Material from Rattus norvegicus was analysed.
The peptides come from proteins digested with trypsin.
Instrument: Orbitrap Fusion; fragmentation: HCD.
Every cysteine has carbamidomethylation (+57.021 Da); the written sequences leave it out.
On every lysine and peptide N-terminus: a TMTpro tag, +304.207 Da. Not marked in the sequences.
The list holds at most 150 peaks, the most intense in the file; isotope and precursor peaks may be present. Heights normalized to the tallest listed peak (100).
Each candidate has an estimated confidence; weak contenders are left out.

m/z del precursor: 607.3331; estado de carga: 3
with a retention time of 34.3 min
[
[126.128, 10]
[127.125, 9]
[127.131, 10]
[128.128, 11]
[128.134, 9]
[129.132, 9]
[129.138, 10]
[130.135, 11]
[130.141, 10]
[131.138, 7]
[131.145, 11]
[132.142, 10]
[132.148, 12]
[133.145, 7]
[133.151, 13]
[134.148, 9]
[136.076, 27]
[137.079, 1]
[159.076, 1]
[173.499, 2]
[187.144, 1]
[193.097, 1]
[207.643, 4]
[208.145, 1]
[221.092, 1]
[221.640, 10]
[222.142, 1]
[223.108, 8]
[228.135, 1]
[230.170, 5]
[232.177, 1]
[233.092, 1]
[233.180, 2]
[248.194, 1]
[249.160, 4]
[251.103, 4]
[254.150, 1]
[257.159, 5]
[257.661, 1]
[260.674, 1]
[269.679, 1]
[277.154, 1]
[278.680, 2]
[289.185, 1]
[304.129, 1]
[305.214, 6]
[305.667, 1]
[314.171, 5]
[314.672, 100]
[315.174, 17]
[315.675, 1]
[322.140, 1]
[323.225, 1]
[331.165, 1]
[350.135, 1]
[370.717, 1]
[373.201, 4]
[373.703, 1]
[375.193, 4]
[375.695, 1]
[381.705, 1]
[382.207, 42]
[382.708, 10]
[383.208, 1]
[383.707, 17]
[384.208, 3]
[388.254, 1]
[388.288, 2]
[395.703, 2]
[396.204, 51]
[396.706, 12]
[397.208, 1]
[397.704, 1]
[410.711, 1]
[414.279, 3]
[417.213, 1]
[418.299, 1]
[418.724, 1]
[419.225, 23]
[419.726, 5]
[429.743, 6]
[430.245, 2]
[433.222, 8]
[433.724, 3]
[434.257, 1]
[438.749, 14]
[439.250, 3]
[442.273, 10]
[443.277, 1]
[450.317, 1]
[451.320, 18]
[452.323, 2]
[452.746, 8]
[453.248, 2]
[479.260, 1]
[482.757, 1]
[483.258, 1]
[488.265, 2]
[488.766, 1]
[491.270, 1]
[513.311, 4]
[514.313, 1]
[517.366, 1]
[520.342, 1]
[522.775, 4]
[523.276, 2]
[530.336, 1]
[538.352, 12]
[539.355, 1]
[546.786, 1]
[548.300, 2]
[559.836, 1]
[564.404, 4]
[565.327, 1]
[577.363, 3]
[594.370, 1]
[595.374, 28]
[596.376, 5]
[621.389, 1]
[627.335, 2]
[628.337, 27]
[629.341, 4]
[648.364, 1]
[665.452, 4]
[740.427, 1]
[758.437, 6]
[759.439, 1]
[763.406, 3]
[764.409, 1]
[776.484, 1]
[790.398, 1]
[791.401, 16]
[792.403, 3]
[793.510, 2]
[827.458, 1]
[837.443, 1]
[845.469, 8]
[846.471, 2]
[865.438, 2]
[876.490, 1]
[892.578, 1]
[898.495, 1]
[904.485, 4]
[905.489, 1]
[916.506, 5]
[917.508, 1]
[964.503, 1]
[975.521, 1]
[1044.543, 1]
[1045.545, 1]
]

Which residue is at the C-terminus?
Lysine, written K.

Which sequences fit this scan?
HADYIASYGSK
Probability: 0.99
Other candidates: nothing close

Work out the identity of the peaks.
126.128 tag reporter, 127.125 tag reporter, 127.131 tag reporter, 128.128 tag reporter, 128.134 tag reporter, 129.132 tag reporter, 129.138 tag reporter, 130.135 tag reporter, 130.141 tag reporter, 131.138 tag reporter, 131.145 tag reporter, 132.142 tag reporter, 132.148 tag reporter, 133.145 tag reporter, 133.151 tag reporter, 134.148 tag reporter, 136.076 immonium Y, 137.079 immonium Y M+1, 159.076 AS internal, 193.097 YG-CO internal, 221.092 YG internal, 221.640 b1^2, 222.142 b1^2 M+1, 223.108 SY-CO internal, 233.092 SY-H2O internal, 249.160 YI-CO internal, 251.103 SY internal, 257.159 b2^2, 257.661 b2^2 M+1, 260.674 y2-H2O^2, 269.679 y2^2, 277.154 YI internal, 289.185 y3-H2O^2, 304.129 ASY-H2O internal, 305.214 cleaved tag, 305.667 b3-H2O^2, 314.672 b3^2, 315.174 b3^2 M+1, 315.675 b3^2 M+2, 322.140 ASY internal, 350.135 ADY internal, 370.717 y4-H2O^2, 396.204 b4^2, 396.706 b4^2 M+1, 397.208 b4^2 M+2, 414.279 a1, 442.273 b1, 443.277 b1 M+1, 451.320 y1, 452.323 y1 M+1, 452.746 b5^2, 453.248 b5^2 M+1, 479.260 b6-H2O^2, 488.265 b6^2, 488.766 b6^2 M+1, 513.311 b2, 514.313 b2 M+1, 520.342 y2-H2O, 522.775 b7-H2O^2, 523.276 b7-H2O^2 M+1, 538.352 y2, 539.355 y2 M+1, 577.363 y3-H2O, 595.374 y3, 596.376 y3 M+1, 628.337 b3, 629.341 b3 M+1, 740.427 y4-H2O, 758.437 y4, 759.439 y4 M+1, 763.406 a4, 764.409 a4 M+1, 791.401 b4, 792.403 b4 M+1, 827.458 y5-H2O, 845.469 y5, 846.471 y5 M+1, 876.490 a5, 898.495 y6-H2O, 904.485 b5, 905.489 b5 M+1, 916.506 y6, 917.508 y6 M+1, 975.521 b6, 1044.543 b7-H2O, 1045.545 b7-H2O M+1

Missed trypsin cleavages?
It has none.